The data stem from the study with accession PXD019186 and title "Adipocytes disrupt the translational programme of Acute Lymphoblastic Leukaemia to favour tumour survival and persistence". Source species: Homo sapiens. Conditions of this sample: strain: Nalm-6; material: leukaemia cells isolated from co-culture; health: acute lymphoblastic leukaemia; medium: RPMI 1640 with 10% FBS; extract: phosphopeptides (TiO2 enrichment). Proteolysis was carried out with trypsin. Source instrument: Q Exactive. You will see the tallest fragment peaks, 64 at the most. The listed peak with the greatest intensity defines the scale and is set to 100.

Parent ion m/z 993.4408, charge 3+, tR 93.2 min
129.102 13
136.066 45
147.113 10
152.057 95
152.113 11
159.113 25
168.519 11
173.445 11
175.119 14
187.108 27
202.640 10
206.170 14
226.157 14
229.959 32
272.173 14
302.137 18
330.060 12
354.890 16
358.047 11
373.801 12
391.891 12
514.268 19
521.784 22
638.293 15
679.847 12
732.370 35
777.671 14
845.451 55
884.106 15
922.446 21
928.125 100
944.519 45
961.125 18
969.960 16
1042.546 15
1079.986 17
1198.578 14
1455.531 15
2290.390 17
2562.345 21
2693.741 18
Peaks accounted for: {"y1": 147.113, "y9": 1042.546, "y9 2+": 521.784, "b4": 514.268, "b6": 732.370, "b7": 845.451, "b8": 944.519, "y1-H2O": 129.102}
Best candidate: RLEDAFIVIS(ph)DS(ph)DGEEPKEENGLQK (very likely)
Calculated mass: 2977.2995 Da | Precursor mass error: +0.4 ppm | Explained intensity: 23% | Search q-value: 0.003 | Taxon: Homo sapiens | Residues whose order the peaks leave open: R1-D4, A5-F6, I9-E16, P17-Q24